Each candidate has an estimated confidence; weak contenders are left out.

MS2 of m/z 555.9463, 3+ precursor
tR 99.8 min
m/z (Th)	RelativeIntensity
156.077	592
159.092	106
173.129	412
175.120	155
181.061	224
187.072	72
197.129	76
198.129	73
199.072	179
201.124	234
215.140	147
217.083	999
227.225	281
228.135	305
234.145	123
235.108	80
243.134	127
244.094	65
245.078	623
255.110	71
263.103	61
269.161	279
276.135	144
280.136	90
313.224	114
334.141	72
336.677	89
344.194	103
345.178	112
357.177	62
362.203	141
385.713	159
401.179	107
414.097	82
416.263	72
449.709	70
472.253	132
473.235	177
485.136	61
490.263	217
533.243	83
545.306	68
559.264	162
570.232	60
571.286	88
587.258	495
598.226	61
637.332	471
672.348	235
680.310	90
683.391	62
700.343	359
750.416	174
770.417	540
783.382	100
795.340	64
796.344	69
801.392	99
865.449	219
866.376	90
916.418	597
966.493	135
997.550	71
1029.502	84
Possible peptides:
1. DREWLTDLFQQSK: 99%
Mods: none
Elemental formula: C74H112N20O24
Calculated mass: 1664.8158 Da
Error: +0.7 ppm
Matched intensity: 39%
Bond coverage: 9 of 12
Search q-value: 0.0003
Residues whose order the peaks leave open: D1-E3, S12-K13
Assigned peaks:
- Imm-W, 159.092
- y2+, 234.145
- b2-NH3+, 255.110
- y3-H2O+, 344.194
- y3-NH3+, 345.178
- y3+, 362.203
- b3+, 401.179
- b7-H2O++, 449.709
- y4-H2O+, 472.253
- y4-NH3+, 473.235
- y4+, 490.263
- a4+, 559.264
- b4-NH3+, 570.232
- b4+, 587.258
- y5+, 637.332
- a5+, 672.348
- b5+, 700.343
- y6+, 750.416
- b6-H2O+, 783.382
- b6+, 801.392
- y7+, 865.449
- b7+, 916.418
- y8+, 966.493
- b8+, 1029.502

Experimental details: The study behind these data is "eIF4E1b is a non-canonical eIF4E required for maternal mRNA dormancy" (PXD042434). Sample: Danio rerio. Proteolysis: trypsin. The spectra were recorded with HCD fragmentation.